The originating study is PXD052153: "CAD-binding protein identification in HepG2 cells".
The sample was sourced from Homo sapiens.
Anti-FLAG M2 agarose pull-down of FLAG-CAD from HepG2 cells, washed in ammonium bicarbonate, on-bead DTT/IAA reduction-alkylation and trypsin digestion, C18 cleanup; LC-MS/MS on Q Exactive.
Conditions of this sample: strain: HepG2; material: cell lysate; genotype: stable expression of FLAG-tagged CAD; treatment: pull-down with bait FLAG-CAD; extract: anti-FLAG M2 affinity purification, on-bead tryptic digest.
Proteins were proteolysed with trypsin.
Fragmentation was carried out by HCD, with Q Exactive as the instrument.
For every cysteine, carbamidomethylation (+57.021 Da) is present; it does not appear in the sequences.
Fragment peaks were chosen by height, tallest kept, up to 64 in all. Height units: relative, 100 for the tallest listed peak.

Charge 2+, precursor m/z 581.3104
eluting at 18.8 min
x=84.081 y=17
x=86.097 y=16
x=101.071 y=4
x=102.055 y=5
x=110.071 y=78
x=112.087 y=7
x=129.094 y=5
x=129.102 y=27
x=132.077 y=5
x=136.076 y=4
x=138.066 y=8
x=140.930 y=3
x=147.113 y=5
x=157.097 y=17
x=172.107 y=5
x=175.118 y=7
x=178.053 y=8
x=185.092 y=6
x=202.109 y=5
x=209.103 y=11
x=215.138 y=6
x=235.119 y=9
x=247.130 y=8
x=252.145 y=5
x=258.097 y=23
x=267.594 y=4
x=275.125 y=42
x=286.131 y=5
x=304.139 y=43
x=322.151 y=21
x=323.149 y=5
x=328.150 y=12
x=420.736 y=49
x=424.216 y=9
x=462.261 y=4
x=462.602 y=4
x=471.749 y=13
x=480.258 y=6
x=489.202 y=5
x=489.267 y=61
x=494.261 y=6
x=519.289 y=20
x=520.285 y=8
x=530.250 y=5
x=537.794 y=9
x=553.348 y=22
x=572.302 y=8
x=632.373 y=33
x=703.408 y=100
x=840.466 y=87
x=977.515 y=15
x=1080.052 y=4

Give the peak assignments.
175.118 (y1); 462.261 (y4); 519.289 (y5); 632.373 (y6); 703.408 (y7); 840.466 (y8); 420.736 (y8++); 977.515 (y9); 489.267 (y9++); 537.794 (y10++); 185.092 (b2); 322.151 (b3); 530.250 (b5); 480.258 (y9-H2O++); 304.139 (b3-H2O); 157.097 (a2); 572.302 (prec-H2O++); 209.103 (int(HA)); 235.119 (int(PH)); 247.130 (int(HH-CO)); 275.125 (int(HH)); 86.097 (Imm-L/I); 110.071 (Imm-H); 112.087 (Imm-R-NH3)

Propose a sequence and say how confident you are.
SPHHALGLSSR
Conf.: 0.99
Also possible: none in contention

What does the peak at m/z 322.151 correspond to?
The peak at m/z 322.151 is assigned to b3, which represents the first 3 residues (SPH), charge 1+.

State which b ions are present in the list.
b2, b3 and b5.

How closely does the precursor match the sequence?
The theoretical value, m/z 581.3098, yields a relative error of +1.0 ppm.

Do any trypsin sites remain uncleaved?
It has none.